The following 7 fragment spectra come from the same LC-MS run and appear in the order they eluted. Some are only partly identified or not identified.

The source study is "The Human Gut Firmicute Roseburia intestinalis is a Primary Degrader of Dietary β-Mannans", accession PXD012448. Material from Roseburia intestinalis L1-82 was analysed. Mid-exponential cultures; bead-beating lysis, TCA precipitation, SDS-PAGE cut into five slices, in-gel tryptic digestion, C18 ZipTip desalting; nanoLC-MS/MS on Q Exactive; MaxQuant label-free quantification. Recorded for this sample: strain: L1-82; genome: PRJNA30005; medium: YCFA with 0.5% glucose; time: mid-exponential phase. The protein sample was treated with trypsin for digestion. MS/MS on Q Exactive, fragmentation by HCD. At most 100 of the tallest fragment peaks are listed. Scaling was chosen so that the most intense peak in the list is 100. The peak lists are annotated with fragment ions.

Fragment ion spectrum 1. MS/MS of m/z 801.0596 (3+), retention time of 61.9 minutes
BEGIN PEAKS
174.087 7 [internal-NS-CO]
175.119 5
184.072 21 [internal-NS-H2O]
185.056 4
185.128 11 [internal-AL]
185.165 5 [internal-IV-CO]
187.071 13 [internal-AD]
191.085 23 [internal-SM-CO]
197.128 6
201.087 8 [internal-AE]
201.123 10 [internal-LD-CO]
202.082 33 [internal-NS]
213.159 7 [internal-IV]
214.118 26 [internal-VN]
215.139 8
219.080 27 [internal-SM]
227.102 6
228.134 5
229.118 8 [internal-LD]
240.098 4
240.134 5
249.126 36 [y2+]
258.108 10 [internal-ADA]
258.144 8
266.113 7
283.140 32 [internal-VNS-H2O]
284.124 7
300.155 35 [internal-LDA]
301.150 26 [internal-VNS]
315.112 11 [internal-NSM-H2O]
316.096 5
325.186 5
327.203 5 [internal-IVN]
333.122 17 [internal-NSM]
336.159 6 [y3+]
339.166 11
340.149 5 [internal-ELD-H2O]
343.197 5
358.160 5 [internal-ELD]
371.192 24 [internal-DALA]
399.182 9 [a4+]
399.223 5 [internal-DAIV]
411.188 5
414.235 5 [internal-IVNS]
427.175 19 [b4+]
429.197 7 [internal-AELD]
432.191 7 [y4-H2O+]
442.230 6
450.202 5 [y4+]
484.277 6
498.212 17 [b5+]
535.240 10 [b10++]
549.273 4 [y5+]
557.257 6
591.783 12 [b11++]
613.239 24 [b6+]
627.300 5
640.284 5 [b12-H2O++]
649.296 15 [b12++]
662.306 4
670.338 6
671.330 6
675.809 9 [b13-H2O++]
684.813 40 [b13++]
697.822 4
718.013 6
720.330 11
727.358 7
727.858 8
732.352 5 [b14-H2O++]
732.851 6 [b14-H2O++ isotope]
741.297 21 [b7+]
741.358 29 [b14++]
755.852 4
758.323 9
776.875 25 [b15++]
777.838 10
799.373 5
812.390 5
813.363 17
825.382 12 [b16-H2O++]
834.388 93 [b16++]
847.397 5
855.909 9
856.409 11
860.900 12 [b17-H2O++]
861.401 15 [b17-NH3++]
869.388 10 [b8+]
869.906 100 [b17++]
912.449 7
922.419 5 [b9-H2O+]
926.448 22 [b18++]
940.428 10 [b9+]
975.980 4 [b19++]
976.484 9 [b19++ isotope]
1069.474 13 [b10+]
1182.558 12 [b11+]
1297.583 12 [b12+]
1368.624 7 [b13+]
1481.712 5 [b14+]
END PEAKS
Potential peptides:
1. SAMHADQKAELDALADAIVNSMV isolated at M+1 (99%)

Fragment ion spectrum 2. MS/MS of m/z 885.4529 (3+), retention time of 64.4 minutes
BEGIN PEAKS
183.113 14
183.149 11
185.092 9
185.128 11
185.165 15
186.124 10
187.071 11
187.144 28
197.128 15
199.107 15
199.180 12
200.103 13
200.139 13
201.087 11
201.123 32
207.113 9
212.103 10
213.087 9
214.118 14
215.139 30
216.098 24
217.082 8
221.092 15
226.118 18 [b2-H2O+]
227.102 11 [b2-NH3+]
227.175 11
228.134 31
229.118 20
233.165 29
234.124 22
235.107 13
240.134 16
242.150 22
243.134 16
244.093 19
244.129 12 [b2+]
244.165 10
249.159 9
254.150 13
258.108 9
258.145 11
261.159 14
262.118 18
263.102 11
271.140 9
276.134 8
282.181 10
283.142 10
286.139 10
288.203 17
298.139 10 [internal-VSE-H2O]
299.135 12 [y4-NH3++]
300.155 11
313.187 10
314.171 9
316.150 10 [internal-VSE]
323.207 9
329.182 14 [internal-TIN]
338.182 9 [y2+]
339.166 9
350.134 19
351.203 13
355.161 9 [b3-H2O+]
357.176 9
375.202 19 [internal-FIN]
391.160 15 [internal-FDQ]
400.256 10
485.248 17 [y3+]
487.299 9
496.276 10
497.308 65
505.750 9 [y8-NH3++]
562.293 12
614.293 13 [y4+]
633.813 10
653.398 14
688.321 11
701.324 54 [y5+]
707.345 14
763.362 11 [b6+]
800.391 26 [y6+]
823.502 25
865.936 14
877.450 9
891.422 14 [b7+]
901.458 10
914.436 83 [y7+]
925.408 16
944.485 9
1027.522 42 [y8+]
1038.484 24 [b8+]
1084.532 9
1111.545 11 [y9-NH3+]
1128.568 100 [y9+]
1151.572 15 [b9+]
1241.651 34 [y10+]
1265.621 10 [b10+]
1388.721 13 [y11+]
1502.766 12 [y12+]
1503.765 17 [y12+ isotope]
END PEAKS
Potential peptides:
1. DKEKFDQFINFLTINVSEFYR isolated at M+1 (98%)

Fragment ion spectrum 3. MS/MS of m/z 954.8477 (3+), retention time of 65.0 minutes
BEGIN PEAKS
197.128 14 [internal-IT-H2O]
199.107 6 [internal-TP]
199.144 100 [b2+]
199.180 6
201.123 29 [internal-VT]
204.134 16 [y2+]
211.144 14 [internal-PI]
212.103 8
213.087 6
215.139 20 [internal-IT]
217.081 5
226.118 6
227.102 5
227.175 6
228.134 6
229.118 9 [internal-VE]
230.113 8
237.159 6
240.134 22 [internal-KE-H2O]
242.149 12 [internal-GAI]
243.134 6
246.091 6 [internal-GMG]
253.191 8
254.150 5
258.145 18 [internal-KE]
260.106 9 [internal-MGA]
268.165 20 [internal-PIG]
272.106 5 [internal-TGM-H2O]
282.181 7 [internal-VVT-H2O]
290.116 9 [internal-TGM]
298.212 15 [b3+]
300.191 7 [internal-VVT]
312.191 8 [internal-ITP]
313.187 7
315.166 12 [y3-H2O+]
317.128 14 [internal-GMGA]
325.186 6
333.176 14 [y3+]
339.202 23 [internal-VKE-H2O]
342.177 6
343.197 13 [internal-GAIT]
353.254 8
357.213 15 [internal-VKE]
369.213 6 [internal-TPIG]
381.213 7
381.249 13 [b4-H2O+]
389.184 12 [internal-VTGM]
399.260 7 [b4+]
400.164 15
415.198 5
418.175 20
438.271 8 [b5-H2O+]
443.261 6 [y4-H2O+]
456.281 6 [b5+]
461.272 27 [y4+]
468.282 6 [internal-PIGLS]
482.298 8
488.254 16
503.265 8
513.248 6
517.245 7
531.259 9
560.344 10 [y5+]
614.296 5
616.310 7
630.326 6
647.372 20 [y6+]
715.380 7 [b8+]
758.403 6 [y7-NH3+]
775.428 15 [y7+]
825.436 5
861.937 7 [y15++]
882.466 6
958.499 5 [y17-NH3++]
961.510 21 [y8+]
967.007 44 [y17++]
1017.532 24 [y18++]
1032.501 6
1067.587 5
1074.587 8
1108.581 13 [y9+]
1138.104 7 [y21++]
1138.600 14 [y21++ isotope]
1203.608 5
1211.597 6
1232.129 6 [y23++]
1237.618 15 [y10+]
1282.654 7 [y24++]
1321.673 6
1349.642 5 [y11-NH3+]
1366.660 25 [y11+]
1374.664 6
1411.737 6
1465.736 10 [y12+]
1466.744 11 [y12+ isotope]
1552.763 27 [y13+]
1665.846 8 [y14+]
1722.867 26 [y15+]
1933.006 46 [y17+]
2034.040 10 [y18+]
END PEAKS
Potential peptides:
1. VVVTGMGAITPIGLSVEEFWQSVKEGK isolated at M+1 (99%)

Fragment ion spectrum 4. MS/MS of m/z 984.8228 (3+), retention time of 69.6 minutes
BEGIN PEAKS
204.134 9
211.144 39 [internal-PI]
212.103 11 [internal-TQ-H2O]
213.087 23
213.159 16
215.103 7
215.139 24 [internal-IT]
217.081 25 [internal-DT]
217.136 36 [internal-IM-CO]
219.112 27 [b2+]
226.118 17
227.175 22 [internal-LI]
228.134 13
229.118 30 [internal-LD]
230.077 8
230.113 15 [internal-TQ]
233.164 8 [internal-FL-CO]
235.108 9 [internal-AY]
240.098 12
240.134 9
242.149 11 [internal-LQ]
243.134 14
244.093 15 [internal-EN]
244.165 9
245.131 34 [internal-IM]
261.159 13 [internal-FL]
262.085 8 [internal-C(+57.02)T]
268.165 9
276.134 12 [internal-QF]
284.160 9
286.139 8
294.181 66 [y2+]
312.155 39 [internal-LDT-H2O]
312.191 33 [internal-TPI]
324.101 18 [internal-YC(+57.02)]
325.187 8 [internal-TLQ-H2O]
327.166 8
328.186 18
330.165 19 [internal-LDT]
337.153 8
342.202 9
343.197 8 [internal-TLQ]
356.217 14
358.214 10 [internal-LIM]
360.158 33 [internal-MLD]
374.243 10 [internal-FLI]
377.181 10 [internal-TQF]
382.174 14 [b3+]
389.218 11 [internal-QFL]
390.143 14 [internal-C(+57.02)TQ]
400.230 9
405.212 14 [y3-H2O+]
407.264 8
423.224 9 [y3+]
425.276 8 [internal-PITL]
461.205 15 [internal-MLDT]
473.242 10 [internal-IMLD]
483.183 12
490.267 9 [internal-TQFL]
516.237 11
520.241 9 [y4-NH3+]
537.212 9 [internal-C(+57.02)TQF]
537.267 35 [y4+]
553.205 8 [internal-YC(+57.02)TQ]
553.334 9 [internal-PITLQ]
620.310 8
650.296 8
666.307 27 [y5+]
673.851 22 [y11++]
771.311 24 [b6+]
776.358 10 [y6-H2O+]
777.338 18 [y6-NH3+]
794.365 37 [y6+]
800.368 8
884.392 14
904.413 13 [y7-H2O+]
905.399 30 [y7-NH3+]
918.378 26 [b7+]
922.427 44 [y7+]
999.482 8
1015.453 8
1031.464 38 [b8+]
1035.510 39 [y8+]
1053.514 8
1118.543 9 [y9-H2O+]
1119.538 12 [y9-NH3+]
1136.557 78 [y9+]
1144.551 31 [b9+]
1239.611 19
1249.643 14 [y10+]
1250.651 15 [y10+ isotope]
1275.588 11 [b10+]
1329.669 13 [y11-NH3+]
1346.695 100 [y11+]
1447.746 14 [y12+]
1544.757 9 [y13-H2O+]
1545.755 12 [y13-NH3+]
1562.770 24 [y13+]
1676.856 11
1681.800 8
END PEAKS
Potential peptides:
1. FAYC(+57.02)TQFLIMLDTPITLQQENEFK isolated at M+2 (99%)

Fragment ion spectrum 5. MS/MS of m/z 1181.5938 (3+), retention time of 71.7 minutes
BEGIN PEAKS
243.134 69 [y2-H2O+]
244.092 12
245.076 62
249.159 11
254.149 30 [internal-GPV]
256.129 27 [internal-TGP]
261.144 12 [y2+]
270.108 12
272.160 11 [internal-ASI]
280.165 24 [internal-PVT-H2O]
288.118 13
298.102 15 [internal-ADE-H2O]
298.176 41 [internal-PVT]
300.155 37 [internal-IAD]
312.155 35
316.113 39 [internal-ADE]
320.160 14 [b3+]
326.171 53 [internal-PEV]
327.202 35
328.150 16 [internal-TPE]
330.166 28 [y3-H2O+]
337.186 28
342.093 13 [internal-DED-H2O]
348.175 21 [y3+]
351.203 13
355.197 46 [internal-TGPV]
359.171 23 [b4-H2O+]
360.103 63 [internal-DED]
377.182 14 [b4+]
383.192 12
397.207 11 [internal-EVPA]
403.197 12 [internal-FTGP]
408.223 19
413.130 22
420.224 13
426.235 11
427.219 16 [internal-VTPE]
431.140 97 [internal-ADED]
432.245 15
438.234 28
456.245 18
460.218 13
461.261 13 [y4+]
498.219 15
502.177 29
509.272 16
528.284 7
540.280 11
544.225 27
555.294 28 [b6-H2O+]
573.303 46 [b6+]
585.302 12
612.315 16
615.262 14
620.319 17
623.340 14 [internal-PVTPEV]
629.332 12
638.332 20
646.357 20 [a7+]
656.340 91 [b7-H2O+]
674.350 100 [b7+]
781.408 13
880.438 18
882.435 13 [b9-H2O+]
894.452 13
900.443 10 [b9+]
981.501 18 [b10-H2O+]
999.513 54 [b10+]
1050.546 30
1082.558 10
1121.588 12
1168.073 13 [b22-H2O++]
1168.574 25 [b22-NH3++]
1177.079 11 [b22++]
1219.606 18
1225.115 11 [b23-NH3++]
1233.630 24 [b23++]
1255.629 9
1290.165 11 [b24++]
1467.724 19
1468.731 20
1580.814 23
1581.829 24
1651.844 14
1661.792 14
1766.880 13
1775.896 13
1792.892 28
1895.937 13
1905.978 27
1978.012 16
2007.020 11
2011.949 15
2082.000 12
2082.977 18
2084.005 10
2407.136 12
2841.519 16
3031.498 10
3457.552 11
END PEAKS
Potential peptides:
1. AFTGPVTPEVPASILQM(+15.99)HPDFTLIADEDALSEI isolated at M+2 (90%)

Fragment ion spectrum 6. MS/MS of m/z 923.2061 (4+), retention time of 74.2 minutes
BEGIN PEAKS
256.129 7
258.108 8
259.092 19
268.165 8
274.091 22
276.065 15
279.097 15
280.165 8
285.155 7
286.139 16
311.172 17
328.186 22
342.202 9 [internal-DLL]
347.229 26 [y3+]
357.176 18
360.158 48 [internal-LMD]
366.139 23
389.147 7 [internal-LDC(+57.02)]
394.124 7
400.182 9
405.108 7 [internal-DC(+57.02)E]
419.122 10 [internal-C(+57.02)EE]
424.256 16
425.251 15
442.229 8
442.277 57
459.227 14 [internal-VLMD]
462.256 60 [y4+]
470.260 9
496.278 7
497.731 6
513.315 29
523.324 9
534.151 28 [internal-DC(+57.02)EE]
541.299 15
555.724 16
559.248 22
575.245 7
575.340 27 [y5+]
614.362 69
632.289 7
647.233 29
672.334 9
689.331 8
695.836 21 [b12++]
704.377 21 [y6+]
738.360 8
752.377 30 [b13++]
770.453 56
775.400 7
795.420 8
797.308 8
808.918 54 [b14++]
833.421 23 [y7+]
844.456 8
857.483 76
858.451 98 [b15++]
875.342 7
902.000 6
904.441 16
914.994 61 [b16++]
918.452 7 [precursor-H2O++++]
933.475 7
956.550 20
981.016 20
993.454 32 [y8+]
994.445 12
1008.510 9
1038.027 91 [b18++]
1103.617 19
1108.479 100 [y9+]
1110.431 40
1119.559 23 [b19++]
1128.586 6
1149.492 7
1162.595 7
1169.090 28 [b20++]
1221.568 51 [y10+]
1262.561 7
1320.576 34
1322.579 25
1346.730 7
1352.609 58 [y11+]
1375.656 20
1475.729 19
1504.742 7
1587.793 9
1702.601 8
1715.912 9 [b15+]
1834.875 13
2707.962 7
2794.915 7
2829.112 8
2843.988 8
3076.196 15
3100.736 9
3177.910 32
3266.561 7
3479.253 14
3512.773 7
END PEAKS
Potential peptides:
1. KLPVSSYEAYHDLLVLMDYVMLDC(+57.02)EEIDISK isolated at M+1 (99%)

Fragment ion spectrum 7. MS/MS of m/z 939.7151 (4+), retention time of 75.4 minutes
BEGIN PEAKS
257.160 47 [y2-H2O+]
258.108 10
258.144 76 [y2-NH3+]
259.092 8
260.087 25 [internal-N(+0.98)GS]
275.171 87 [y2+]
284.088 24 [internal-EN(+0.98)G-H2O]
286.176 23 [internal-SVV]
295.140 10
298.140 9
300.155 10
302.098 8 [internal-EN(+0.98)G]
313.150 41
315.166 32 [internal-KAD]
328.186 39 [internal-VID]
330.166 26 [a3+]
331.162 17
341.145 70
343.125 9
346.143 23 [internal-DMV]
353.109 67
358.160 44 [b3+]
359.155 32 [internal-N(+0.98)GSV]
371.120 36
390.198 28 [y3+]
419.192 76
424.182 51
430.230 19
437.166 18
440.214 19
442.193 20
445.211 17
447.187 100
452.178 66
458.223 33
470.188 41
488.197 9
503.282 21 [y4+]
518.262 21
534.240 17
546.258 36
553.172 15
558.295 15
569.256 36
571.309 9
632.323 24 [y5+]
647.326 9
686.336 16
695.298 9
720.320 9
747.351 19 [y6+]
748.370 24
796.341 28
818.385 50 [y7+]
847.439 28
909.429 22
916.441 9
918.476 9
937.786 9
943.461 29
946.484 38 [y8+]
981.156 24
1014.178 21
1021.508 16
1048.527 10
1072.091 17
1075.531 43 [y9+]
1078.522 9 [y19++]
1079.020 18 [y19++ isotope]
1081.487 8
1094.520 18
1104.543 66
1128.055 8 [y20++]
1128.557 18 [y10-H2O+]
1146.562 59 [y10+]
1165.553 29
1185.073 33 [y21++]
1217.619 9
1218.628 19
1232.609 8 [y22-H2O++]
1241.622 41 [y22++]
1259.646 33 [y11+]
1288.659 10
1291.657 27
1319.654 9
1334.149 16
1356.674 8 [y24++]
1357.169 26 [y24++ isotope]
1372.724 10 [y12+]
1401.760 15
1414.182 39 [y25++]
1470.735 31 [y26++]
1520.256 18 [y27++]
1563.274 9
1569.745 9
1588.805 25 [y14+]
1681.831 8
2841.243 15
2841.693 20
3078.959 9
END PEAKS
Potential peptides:
1. DLEN(+0.98)GSVVIDMVLNVDHDTVSELLAEKADELDQK isolated at M+1 (75%)
2. DLENGSVVIDMVLNVDHDTVSELLAEKADELDQK isolated at M+2 (10%)
A deamidated peptide is hard to tell from a heavier isotope of the unmodified one.